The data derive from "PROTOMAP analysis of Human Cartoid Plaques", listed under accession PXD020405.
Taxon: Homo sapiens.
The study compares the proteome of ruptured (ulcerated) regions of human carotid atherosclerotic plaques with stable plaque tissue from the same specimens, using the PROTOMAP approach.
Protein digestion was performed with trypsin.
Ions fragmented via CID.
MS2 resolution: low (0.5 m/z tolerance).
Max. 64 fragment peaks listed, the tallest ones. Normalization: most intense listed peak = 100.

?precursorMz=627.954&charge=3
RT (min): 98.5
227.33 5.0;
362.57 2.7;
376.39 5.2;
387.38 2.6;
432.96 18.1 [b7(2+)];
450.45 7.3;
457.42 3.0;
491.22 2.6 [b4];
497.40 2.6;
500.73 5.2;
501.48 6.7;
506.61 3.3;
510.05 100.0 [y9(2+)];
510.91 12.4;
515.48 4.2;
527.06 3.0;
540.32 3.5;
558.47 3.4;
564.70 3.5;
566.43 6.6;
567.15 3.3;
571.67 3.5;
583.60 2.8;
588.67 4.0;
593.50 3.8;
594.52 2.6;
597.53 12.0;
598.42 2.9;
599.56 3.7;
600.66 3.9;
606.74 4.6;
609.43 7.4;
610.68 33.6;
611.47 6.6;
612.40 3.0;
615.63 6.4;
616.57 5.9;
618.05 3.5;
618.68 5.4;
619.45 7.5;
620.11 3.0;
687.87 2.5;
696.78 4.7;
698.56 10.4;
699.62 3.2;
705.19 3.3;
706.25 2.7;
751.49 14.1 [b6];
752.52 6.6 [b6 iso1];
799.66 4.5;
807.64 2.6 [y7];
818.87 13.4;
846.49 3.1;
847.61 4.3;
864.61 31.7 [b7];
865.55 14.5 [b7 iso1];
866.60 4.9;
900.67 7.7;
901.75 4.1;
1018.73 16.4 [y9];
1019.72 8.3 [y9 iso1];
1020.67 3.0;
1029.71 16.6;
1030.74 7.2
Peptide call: SC(pam)DNPYIPNGDYSPLR
Estimated confidence: speculative
Measured neutral mass: 1880.840 Da